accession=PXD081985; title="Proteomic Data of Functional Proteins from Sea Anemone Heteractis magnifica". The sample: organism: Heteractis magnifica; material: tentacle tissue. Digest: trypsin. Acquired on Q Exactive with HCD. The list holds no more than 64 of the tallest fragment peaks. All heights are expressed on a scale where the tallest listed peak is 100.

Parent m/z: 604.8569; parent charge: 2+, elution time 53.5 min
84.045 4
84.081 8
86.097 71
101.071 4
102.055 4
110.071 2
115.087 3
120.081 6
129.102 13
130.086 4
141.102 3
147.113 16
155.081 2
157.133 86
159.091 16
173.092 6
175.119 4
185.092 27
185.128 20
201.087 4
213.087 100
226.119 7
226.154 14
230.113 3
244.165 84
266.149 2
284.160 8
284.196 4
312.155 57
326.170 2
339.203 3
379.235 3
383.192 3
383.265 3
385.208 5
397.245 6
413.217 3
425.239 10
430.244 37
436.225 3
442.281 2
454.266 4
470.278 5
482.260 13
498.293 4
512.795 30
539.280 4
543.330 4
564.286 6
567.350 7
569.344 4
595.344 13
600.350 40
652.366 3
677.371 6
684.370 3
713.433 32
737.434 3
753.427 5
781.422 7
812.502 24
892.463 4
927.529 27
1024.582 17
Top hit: ALPDVLGIWPK
Certainty: very high, 99%
Mass error: +2.3 ppm | Bonds covered: 9 of 10 | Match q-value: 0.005 | Observed mass: 1207.699 Da | Order taken from the database: A1-L2
Ion assignments: 84.081 -> imm(K-NH3), 86.097 -> imm(L/I), 129.102 -> y1-H2O, 130.086 -> y1-NH3, 147.113 -> y1, 157.133 -> a2, 159.091 -> imm(W), 185.092 -> int PD-CO, 185.128 -> b2, 213.087 -> int PD, 226.154 -> y2-H2O, 244.165 -> y2, 284.196 -> int LGI, 312.155 -> int PDV, 326.170 -> int LPD, 383.265 -> int VLGI, 385.208 -> int DVLG, 413.217 -> y3-NH3, 425.239 -> int LPDV, 430.244 -> y3, 470.278 -> int LGIW, 482.260 -> int PDVLG, 512.795 -> y9++, 543.330 -> y4, 595.344 -> int PDVLGI, 600.350 -> y5, 713.433 -> y6, 812.502 -> y7, 927.529 -> y8, 1024.582 -> y9